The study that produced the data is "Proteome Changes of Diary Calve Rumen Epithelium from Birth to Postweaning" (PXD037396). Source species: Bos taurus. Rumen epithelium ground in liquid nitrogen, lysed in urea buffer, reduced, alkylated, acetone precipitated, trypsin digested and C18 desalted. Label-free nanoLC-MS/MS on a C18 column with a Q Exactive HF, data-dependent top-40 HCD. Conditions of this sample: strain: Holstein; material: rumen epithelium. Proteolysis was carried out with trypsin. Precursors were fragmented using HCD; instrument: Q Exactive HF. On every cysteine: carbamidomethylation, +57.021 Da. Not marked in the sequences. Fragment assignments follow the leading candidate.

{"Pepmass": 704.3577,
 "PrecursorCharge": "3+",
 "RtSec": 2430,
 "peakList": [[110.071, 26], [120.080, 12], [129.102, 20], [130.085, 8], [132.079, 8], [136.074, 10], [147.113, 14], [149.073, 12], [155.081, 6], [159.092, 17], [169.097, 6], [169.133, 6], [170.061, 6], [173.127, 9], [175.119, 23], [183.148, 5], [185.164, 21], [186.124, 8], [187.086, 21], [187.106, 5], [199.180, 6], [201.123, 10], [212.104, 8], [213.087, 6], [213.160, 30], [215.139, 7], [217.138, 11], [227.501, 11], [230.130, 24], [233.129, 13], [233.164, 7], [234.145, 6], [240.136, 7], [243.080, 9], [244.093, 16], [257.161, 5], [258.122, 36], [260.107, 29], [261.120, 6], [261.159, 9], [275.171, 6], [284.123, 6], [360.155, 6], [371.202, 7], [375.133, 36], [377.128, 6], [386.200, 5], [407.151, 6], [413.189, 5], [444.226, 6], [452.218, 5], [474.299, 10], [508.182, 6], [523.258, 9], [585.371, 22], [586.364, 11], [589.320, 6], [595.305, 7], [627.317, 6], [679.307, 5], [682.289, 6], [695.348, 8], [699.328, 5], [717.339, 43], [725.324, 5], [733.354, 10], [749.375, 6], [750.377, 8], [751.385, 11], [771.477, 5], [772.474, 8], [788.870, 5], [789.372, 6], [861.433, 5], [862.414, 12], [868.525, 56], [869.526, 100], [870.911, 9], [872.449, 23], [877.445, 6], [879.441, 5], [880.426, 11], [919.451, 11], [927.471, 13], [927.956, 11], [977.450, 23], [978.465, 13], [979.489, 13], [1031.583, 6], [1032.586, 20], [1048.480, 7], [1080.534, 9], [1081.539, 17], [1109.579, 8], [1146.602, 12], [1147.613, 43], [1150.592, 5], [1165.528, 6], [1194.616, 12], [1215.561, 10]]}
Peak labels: y1 +K = 147.113, y2 +Q = 275.171, y6 = 717.339, y8 +PY = 977.450, y10 +TH = 1215.561, y12 2+ +HL = 733.354, y14 2+ +FQ = 870.911, y15 2+ +L = 927.471, b2 +AW = 258.122, b3 +L = 371.202, y1-H2O = 129.102, y1-NH3 = 130.085, y2-H2O = 257.161, y3-H2O = 386.200, y6-H2O = 699.328, y13-NH3 2+ = 788.870, y14-NH3 2+ = 862.414, b7-NH3 = 879.441, a2 = 230.130, int. FQH = 413.189, imm H = 110.071, imm F = 120.080, imm Y = 136.074, imm W = 159.092, y13-NH3 2+ iso1 = 789.372
Leading candidate: AWLFQHLTHPYPSEEQK 90%
Modified residues: none | Calculated mass: 2110.0272 Da | Bonds covered: 8 of 16 | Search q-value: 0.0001
Probable co-eluting peptide: MQDYPSVPTLVR, 2+, precursor 703.36. Ions: y1 = 175.119, b2 = 260.107, b3 = 375.133, y5 = 585.371, y8 = 868.525, y9 = 1031.583